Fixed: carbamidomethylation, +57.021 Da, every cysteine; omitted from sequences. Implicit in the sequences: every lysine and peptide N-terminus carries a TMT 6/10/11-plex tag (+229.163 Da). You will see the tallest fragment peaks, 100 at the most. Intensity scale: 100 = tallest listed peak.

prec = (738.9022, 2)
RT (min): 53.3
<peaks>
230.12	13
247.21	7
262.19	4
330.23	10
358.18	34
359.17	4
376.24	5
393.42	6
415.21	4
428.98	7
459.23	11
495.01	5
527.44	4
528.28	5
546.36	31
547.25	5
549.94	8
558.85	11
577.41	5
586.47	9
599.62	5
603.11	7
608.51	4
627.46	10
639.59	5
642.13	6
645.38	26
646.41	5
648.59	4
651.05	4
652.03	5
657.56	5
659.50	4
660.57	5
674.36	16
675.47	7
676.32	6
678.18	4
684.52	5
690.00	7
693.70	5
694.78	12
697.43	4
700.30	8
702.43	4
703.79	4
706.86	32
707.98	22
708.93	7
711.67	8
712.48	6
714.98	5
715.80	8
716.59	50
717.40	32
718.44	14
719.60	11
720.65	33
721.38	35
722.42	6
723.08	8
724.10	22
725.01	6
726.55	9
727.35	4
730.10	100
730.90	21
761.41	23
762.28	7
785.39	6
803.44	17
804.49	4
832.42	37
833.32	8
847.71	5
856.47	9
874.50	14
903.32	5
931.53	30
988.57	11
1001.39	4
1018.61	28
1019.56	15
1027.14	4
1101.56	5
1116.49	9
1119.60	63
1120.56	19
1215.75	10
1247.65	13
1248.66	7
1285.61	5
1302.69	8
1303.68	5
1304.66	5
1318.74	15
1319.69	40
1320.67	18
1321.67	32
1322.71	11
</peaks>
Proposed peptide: QTSVASANQVSR
Assignment confidence: secure, 99%
Mods: only the fixed ones | Precursor error: +0.2 ppm | Explained intensity: 50% | Source protein: Zinc finger protein 40 (HIVEP1, P15822) | Residues: 2585-2596 | Observed mass: 1475.790 Da | Stretches of unproven order: none
Interpreted peaks:
262.19 → y(2) +SR
674.36 → y(6)
761.41 → y(7) +S
832.42 → y(8) +A
931.53 → y(9) +V
1018.61 → y(10) +S
1119.60 → y(11) +T
358.18 → b(1) +Q
459.23 → b(2) +T
546.36 → b(3) +S
645.38 → b(4) +V
716.59 → b(5) +A
803.44 → b(6) +S
874.50 → b(7) +A
988.57 → b(8) +N
1116.49 → b(9) +Q
1215.75 → b(10) +V
1302.69 → b(11) +S
1101.56 → y(11)-H2O
528.28 → b(3)-H2O
627.46 → b(4)-H2O
785.39 → b(6)-H2O
856.47 → b(7)-H2O
1285.61 → b(11)-NH3
330.23 → a(1)
730.10 → parent-H2O++
359.17 → b(1) M+1
547.25 → b(3) M+1
646.41 → b(4) M+1
675.47 → y(6) M+1
762.28 → y(7) M+1
804.49 → b(6) M+1
833.32 → y(8) M+1
1019.56 → y(10) M+1
1120.56 → y(11) M+1
1303.68 → b(11) M+1

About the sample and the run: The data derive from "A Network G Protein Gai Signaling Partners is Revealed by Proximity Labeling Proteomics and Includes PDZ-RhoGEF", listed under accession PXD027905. Species sampled: Homo sapiens. Cleaved with trypsin. MS2 spectra: CID, acquired on Orbitrap Fusion. Low-resolution MS/MS; allow 0.5 m/z on fragment masses.